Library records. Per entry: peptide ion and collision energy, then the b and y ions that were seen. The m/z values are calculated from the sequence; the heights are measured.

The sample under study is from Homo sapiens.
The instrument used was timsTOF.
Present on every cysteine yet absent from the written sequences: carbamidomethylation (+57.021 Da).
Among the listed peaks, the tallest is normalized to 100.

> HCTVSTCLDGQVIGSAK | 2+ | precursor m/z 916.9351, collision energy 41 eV
585.245,100 "b5"
362.203,94 "y4"
1335.657,58 "y13"
475.287,51 "y5"
298.097,45 "b2"
759.436,42 "y8"

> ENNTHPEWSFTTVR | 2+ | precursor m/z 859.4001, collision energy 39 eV
896.462,100 "y7"
375.235,81 "y3"
459.183,79 "b4"
693.295,66 "b6"
358.136,64 "b3"
710.383,51 "y6"
1122.558,33 "y9"
596.242,29 "b5"
623.351,28 "y5"
1259.617,28 "y10"
1008.417,19 "b8"
1025.505,18 "y8"

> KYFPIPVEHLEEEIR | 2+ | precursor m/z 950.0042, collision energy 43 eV
649.371,100 "b5"
417.246,99 "y3"
788.415,87 "y6"
1250.638,66 "y10"
1054.516,61 "y8"
1353.720,59 "b11"
1363.722,53 "y11"
1611.805,48 "b13"
974.535,47 "b8"
845.492,42 "b7"
925.474,40 "y7"
1460.774,35 "y12"
675.331,34 "y5"
439.234,30 "b3"
288.203,26 "y2"

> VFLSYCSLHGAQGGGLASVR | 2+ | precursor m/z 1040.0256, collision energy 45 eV
361.219,100 "y3"
857.386,64 "b7"
1309.697,55 "y14"
844.464,53 "y9"
972.522,50 "y11"
716.405,47 "y8"
770.354,38 "b6"
1109.581,36 "y12"
1107.529,33 "b9"

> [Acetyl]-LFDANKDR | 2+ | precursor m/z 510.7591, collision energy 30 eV
718.348,100 "y6"
603.321,40 "y5"
865.416,35 "y7"
532.284,28 "y4"
603.277,19 "b5"
418.197,17 "b3"
418.241,16 "y3"
290.146,13 "y2"
489.234,13 "b4"
731.372,10 "b6"
846.399,6 "b7"

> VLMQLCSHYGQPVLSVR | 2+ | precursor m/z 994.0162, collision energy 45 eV
670.425,100 "y6"
855.505,58 "y8"
585.343,57 "b5"
1242.659,55 "y11"
474.303,46 "y4"
1402.690,29 "y12"
1018.568,17 "y9"

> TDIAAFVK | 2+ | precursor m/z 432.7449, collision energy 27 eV
535.324,100 "y5"
648.408,67 "y6"
763.435,35 "y7"
217.082,33 "b2"
330.166,32 "b3"
246.181,31 "y2"
464.287,30 "y4"
619.309,26 "b6"
472.240,25 "b5"
718.377,17 "b7"
393.250,12 "y3"

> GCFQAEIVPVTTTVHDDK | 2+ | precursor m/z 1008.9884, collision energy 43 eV
1324.711,100 "y12"
493.186,88 "b4"
564.224,81 "b5"
514.226,78 "y4"
916.437,76 "y8"
806.350,64 "b7"
365.128,58 "b3"
1211.627,58 "y11"
714.342,53 "y6"
1112.558,43 "y10"
1640.810,39 "b15"
1524.790,35 "y14"
693.266,21 "b6"
905.419,21 "b8"